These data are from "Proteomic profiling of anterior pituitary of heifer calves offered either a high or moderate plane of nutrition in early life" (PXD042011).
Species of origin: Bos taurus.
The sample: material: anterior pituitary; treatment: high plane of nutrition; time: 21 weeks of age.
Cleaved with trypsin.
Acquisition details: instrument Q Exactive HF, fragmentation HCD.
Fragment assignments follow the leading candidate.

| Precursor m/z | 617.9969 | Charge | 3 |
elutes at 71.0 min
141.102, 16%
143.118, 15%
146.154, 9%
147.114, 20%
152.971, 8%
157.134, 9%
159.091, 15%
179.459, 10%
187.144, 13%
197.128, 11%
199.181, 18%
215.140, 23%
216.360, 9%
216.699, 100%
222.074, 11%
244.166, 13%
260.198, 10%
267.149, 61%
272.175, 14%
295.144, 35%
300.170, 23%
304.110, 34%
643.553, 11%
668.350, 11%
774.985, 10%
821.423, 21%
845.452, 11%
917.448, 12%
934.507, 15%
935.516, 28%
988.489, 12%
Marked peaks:
147.114: y(1)
917.448: y(7)
988.489: y(8)
295.144: b(2)
935.516: b(8)
267.149: a(2)
Interpretation: FFITLLEAQADYHRK
Confidence: highly likely
Modified residues: none; Monoisotopic mass: 1850.9679 Da; From protein: Rho GTPase-activating protein 17 (ARHGAP17, F1N458); Location: 211-225; Species: Bos taurus; Neutral mass: 1850.969 Da; Order not shown by the fragments: I3-E7, Q9-R14